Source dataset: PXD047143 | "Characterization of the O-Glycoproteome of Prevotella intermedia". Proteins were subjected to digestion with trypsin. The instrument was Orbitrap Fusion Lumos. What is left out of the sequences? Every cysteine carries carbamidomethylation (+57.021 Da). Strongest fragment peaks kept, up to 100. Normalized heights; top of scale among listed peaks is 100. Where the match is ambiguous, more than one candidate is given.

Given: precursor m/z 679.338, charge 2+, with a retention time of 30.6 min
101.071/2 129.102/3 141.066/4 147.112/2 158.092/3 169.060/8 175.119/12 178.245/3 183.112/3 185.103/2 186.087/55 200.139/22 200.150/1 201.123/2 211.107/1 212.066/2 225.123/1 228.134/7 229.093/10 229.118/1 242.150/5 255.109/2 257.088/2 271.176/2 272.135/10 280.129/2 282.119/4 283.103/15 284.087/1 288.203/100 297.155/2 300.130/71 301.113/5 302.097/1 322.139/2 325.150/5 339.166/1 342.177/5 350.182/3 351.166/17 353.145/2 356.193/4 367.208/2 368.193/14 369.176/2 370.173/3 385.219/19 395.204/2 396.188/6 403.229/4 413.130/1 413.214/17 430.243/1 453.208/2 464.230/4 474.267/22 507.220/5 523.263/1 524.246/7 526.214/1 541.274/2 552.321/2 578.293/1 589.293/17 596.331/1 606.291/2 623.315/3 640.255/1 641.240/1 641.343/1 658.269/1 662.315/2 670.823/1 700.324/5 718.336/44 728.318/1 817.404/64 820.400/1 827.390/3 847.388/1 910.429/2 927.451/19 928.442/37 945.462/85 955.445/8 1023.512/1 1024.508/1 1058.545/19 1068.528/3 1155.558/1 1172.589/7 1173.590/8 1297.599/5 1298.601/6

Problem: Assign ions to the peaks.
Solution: imm Q 101.071, a2 158.092, b2-NH3 169.060, y1 175.119, b2 186.087, int NI-CO 200.139, int VE-CO 201.123, int VE-H2O 211.107, int NI 228.134, int NN 229.093, int VE 229.118, int IQ 242.150, y2-NH3 271.176, a3 272.135, b3-H2O 282.119, b3-NH3 283.103, y2 288.203, b3 300.130, int DAD 302.097, int NNI 342.177, int NIQ 356.193, y3-H2O 385.219, b4-H2O 395.204, b4-NH3 396.188, y3 403.229, b4 413.214, y8-H2O^2 464.230, y4 474.267, b5-H2O 523.263, b5-NH3 524.246, b5 541.274, y5 589.293, b6-NH3 623.315, parent-NH3^2 670.823, y6-H2O 700.324, y6 718.336, y7 817.404, y8-H2O 927.451, y8-NH3 928.442, y8 945.462, b9 955.445, y9 1058.545, y10-NH3 1155.558, y10 1172.589, y10 13C 1173.590

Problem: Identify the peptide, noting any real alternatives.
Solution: ANNIQVEDADIR
Probability: 99%

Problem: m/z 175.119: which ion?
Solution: For m/z 175.119, the assignment is y1: the last residue (R), charge 1+.

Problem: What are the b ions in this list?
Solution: b2, b3, b4, b5 and b9.

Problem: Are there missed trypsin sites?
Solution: No, none.